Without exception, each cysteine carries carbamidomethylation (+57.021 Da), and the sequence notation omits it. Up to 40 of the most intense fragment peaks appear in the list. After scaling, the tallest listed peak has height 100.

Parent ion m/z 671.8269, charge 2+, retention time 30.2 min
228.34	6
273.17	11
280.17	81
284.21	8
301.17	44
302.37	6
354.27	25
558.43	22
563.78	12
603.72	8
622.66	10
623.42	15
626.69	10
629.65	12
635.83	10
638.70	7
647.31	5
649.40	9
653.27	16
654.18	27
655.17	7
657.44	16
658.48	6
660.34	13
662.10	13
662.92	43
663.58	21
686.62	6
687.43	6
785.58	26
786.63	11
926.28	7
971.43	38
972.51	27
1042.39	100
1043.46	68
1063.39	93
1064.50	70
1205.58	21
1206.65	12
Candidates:
  HYAGEVQYDVR[Label:13C(6)] - confident, 99%
Modifications: a heavy SILAC label on R11
Calculated mass: 1341.6409 Da
Intensity explained: 76%
From protein: Unconventional myosin-X (Myo10, F8VQB6)
Position in protein: 548-558
Protein's organism: Mus musculus
Explained peaks:
273.17: a2
280.17: y2
284.21: b2-NH3
301.17: b2
354.27: b3-H2O
558.43: y4 or b5
603.72: y10^2
657.44: b6
658.48: b6+i
662.92: p-H2O^2
686.62: y5
785.58: y6 or b7
971.43: y8
972.51: y8+i
1042.39: y9
1043.46: y9+i
1063.39: b9
1064.50: b9+i
1205.58: y10
1206.65: y10+i

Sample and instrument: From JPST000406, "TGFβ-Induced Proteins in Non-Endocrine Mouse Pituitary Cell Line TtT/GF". Material from Mus musculus was analysed. Proteolysis: trypsin. Mass spectrometer: LTQ Orbitrap. Low-resolution MS/MS; allow 0.5 m/z on fragment masses.